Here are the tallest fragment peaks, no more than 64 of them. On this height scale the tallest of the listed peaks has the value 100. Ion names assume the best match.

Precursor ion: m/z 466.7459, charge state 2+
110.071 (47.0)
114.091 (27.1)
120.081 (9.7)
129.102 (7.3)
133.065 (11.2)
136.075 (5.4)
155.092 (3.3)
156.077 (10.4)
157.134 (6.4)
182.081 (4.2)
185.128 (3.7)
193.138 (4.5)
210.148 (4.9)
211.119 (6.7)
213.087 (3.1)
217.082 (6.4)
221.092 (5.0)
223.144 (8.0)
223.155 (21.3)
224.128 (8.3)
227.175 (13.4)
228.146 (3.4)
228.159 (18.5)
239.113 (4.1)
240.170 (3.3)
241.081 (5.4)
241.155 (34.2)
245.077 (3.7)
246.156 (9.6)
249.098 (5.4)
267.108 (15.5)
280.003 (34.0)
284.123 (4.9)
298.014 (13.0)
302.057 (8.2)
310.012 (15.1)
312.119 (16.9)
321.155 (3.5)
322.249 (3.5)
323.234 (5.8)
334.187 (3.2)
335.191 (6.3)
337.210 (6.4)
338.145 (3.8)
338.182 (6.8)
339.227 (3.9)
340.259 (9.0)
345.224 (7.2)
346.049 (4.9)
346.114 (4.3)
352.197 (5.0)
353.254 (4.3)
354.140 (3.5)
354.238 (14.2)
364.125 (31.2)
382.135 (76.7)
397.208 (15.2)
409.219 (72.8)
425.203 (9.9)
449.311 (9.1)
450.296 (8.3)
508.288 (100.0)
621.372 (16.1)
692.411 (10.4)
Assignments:
182.081 y(1)+
338.182 y(2)+
409.219 y(3)+
508.288 y(4)+
621.372 y(5)+
692.411 y(6)+
241.081 b(2)+
312.119 b(3)+
425.203 b(4)+
321.155 y(2)-NH3+
213.087 a(2)+
284.123 a(3)+
397.208 a(4)+
136.075 imm(Y)
Possible identities:
1) (pyro)-QEALVARY (very high)
Elemental formula: C42H65N11O13; Precursor error: +1.0 ppm; Bonds covered: 6 of 7; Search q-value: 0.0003; Organism: Homo sapiens; Order not shown by the fragments: Q1-E2

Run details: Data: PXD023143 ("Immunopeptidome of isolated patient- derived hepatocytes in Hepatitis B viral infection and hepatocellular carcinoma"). This sample is of Homo sapiens origin. Sample conditions: extract: HLA-I bound peptides (immunoprecipitation). Sample preparation did not include digestion with a protease. Spectra from Orbitrap Fusion Lumos, fragmentation method HCD.